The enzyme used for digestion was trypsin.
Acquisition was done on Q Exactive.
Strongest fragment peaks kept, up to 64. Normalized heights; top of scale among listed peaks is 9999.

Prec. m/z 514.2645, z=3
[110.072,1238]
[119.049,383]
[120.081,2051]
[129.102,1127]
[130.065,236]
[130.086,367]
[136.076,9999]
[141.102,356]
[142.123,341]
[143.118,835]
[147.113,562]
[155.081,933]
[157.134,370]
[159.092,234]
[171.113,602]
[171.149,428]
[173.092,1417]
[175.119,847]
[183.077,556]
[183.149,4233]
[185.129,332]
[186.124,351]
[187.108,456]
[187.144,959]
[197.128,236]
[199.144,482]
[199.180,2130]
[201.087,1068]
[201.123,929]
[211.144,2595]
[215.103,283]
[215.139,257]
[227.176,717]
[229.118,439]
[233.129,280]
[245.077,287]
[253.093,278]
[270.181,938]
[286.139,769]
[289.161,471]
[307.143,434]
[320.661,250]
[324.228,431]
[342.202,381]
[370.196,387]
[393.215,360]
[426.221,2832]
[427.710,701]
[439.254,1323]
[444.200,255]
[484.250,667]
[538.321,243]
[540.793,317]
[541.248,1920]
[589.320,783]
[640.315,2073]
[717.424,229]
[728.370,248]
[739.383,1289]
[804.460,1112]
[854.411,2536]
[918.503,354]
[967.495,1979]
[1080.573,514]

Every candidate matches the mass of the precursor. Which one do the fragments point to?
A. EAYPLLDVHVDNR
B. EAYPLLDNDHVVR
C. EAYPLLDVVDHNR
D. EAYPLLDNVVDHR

C, i.e. EAYPLLDVVDHNR. b and y ions that find a matching peak: 14 for A, 11 for B, 16 for C and 11 for D.

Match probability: 0.99
Ion assignments:
y1: 175.119
y2: 289.161
y3: 426.221
y4: 541.248
y5: 640.315
y5 2+: 320.661
y6: 739.383
y6 2+: 370.196
y7: 854.411
y7 2+: 427.710
y8: 967.495
y8 2+: 484.250
y9: 1080.573
y9 2+: 540.793
y10 2+: 589.320
y10 3+: 393.215
b2: 201.087
b2-H2O: 183.077
a2: 173.092
internal-VV-CO: 171.149
internal-PL-CO: 183.149
internal-DV-CO: 187.108
internal-VV: 199.144
internal-LL-CO: 199.180
internal-LD-CO: 201.123
internal-PL: 211.144
internal-DV: 215.103
internal-LL: 227.176
internal-LD: 229.118
internal-DH: 253.093
internal-PLL: 324.228
internal-LLD: 342.202
internal-PLLD: 439.254
internal-PLLDV: 538.321
immonium H: 110.072
immonium Y: 136.076